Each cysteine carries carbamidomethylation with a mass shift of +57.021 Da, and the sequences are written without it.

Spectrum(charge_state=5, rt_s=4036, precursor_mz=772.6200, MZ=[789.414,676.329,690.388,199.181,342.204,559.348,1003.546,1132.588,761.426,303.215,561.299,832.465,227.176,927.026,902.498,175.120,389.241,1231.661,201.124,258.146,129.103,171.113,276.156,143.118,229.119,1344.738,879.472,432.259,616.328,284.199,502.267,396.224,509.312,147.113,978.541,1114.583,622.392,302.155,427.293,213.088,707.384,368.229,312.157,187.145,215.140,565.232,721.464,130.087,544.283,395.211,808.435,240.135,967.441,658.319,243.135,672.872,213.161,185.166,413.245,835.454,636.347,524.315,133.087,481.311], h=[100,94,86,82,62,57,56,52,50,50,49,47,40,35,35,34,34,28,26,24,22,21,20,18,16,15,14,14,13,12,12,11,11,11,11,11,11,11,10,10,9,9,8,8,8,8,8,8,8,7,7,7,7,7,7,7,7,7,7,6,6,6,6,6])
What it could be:
* (+43.01)-PDDKVHKLLSRVAESCKPGAGLLLVETLLDEEKR, 90%
Modifications: carbamylation on the N-terminus
Monoisotopic mass: 3858.0673 Da
Precursor mass error: -1.0 ppm
Share of listed intensity explained: 65%
Bond coverage: 13 of 33
From protein: Probable bifunctional dTTP/UTP pyrophosphatase/methyltransferase protein (ASMTL, O95671)
Position in protein: 531-564
Protein's organism: Homo sapiens
Peak labels: 143.118 int. VA-28, 171.113 int. VA, 175.120 y(1), 185.166 int. LV-28, 187.145 int. TL-28, 199.181 int. LL-28, 201.124 int. LS, 213.161 int. LV, 215.140 int. TL, 227.176 int. LL, 229.119 int. VE, 240.135 int. EK-18, 258.146 int. EK, 284.199 int. GLL, 303.215 y(2), 342.204 int. LVE, 395.211 y(6)^2+, 396.224 int. PGAGL, 432.259 y(3), 509.312 int. PGAGLL, 524.315 y(13)^3+, 544.283 y(4)-17, 561.299 y(4), 616.328 y(10)^2+, 658.319 y(5)-18, 672.872 y(11)^2+, 676.329 y(5), 789.414 y(6), 902.498 y(7), 927.026 y(17)^2+, 1003.546 y(8), 1132.588 y(9), 1231.661 y(10), 1344.738 y(11)

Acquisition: The sample material stems from Homo sapiens. The method of fragmentation was HCD.